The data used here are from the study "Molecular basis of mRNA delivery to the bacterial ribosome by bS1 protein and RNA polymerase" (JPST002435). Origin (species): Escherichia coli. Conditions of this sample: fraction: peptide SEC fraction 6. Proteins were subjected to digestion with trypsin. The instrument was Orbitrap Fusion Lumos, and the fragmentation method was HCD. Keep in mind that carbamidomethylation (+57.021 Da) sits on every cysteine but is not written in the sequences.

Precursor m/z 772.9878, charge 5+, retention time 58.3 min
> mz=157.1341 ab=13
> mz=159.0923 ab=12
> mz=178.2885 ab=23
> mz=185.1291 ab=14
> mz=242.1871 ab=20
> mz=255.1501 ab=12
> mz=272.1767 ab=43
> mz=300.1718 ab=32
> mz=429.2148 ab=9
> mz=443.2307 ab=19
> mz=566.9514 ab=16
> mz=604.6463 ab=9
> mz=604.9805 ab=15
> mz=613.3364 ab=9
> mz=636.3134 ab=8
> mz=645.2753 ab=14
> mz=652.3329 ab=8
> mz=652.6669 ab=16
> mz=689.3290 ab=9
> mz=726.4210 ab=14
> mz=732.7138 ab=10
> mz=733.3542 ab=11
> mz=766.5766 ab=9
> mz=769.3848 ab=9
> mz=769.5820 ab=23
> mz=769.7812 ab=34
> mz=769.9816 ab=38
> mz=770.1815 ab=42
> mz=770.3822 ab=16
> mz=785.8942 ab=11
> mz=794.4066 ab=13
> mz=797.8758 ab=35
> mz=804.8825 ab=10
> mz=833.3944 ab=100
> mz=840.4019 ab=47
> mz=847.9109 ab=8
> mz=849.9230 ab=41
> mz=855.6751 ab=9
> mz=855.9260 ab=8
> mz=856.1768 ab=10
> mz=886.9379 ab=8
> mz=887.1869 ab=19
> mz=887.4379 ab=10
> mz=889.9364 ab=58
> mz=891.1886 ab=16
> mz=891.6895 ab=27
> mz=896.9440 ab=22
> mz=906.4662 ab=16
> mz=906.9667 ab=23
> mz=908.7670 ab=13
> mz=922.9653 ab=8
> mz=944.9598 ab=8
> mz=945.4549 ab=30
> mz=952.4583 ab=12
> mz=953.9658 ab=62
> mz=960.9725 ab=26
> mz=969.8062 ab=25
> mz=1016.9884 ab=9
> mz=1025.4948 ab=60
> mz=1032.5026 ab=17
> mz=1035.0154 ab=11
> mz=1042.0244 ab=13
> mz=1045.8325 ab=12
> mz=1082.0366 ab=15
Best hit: WLE[+14.0157]LGLTDEEKQNQLE[+14.0157]QLAEQYDELKHEFEK [long shot]; alternatively WLE[+14.0157]LGLTDEEKQNQLEQLAE[+14.0157]QYDELKHEFEK [long shot]
Explained peaks (first sequence): y13^2 at 833.39, y15^2 at 953.97, y16^2 at 1025.49, y14^2 at 889.94, a2 at 272.18, parent-NH3^5 iso3 at 770.18, b14^2 at 849.92, parent-NH3^5 iso2 at 769.98, y12^2 at 797.88, parent-NH3^5 iso1 at 769.78, b2 at 300.17, y15-NH3^2 at 945.45, b15^2 iso1 at 906.97, parent-NH3^5 at 769.58, internal-LK at 242.19, b3 at 443.23, b15^2 at 906.47, y17^2 at 1082.04, internal-LA at 185.13, b6 at 726.42, internal-LA-CO at 157.13, b17^2 at 1042.02, W immonium at 159.09, y25^3 at 1045.83, y11^2 at 733.35, b13^2 at 785.89, y5 at 689.33, parent-H2O^5 at 769.38, y16-NH3^2 at 1016.99, b5 at 613.34, y15-H2O^2 at 944.96, y15^3 at 636.31